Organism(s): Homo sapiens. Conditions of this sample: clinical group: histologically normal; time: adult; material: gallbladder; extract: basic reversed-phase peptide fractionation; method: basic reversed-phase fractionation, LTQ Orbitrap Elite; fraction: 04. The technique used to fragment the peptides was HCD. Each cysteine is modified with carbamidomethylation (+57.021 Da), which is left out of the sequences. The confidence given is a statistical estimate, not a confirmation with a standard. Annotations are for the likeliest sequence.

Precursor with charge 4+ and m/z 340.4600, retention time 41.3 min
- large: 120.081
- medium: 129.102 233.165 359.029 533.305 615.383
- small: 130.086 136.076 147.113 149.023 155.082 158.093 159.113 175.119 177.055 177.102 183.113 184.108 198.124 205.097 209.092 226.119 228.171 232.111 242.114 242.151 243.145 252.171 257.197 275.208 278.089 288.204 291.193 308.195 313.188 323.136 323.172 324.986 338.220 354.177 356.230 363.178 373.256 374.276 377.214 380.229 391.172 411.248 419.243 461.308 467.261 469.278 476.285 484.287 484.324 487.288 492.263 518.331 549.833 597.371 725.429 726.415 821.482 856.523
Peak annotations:
y1 147.113
y2 275.208
y3 374.276
y4 461.308
y5 518.331
y6 615.383
y6 2+ 308.195
y8 856.523
y10 2+ 549.833
y1-H2O 129.102
y1-NH3 130.086
y2-H2O 257.197
y6-H2O 597.371
y7-H2O 725.429
y7-NH3 726.415
a2 233.165
int(PG) 155.082
int(QP-CO) 198.124
int(QP) 226.119
int(VK) 228.171
int(PGS) 242.114
int(LQ) 242.151
int(NK) 243.145
int(INK) 356.230
int(PGSVK) 469.278
int(NKLQ) 484.287
imm. F 120.081
Sequences that fit: {"FINKLQPGSVKK": 0.99}
Modifications: none; Formula: C63H107N17O16; Intensity explained: 58%; Cleavages seen: 8 of 11; Organism: Homo sapiens